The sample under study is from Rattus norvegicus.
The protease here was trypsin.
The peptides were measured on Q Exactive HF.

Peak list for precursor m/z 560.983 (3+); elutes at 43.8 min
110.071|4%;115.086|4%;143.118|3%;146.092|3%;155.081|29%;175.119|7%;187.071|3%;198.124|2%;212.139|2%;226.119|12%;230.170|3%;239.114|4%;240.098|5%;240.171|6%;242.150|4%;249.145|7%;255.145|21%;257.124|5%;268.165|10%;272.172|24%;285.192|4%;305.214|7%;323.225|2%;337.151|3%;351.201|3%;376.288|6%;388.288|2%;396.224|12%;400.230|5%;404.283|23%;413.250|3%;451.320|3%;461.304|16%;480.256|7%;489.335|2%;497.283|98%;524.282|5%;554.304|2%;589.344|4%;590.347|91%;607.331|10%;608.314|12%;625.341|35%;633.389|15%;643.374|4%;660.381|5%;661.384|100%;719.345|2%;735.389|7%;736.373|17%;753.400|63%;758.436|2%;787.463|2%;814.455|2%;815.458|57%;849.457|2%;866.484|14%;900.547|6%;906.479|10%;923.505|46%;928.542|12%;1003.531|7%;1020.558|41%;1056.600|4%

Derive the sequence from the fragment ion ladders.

Charge 3+ and m/z 560.983 put the neutral mass of the precursor at 1679.927 Da.

Starting from water plus a proton (19.018), the y series reads from the C-terminus:
y1 175.119: +156.101 = R
y2 272.172: +97.053 = P
y3 400.230: +128.058 = Q
y4 497.283: +97.053 = P
y5 625.341: +128.058 = Q
y6 753.400: +128.059 = Q
y7 866.484: +113.084 = L/I
y8 923.505: +57.021 = G
y9 1020.558: +97.053 = P
Last y -> MH+ (whole peptide): 660.38 = an open gap

In the b series, reading runs from the N-terminus and begins at a proton (1.007):
b1 404.283: +403.276 = V with the terminal +304.21
b2 461.304: +57.021 = G
b3 590.347: +129.043 = E
b4 661.384: +71.037 = A
b5 758.436: +97.052 = P
b6 815.458: +57.022 = G
b7 928.542: +113.084 = L/I
b8 1056.600: +128.058 = Q

The matching peptide is [TMTpro]-VGEAPGLQQPQPR; 1679.928 Da is its calculated mass. The mass differences alone cannot distinguish L from I.

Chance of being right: 99%
Ions assigned: int(PG) (155.081), y1 (175.119), int(GE) (187.071), int(QP-CO) (198.124), int(QP) (226.119), int(LQ) (242.150), y4(2+) (249.145), y2-NH3 (255.145), int(QQ) (257.124), int(PGL) (268.165), y2 (272.172), intact tag (305.214), a1 (376.288), int(PGLQ) (396.224), y3 (400.230), b1 (404.283), b2 (461.304), y4-NH3 (480.256), y4 (497.283), int(PGLQQ) (524.282), b3 (590.347), y5-NH3 (608.314), y5 (625.341), a4 (633.389), b4-H2O (643.374), b4 (661.384), y6-NH3 (736.373), y6 (753.400), b5 (758.436), a6 (787.463), b6 (815.458), y7-NH3 (849.457), y7 (866.484), a7 (900.547), y8-NH3 (906.479), y8 (923.505), b7 (928.542), y9-NH3 (1003.531), y9 (1020.558), b8 (1056.600)